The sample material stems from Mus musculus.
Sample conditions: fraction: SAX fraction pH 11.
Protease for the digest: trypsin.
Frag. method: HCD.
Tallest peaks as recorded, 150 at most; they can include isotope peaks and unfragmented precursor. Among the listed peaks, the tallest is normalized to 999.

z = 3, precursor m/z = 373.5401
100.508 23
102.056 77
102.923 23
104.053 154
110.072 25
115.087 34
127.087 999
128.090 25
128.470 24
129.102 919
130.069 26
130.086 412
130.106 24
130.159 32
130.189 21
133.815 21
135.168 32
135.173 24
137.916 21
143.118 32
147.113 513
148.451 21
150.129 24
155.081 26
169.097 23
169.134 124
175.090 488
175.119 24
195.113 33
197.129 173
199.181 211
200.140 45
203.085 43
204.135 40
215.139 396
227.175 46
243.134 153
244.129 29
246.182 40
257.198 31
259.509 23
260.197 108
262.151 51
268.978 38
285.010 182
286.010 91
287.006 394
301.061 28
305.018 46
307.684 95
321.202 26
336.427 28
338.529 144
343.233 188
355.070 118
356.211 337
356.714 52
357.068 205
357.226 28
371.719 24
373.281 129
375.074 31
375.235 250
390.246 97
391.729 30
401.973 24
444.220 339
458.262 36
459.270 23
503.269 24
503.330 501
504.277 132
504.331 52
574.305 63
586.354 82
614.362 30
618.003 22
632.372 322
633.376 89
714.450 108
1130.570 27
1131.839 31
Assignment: AMAMKKDPVK 99%
Modified residues: none
Elemental formula: C48H87N13O13S2
Monoisotopic mass: 1117.5988 Da
Error: -0.3 ppm
Bonds covered: 7 of 9
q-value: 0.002
Source protein: Heterogeneous nuclear ribonucleoprotein A/B (Hnrnpab, Q99020)
Protein positions: 150-159
Species: Mus musculus
Precursor neutral mass: 1117.598 Da
Peak annotations: y1-H2O (129.10), y1 (147.11), a2 (175.09), y1-NH3 (130.09), y3 (343.23), M immonium (104.05), y6 (714.45), y5 (586.35), b2 (203.09), y2 (246.18), y4 (458.26), y1-H2O isotope (130.11), y4 isotope (459.27)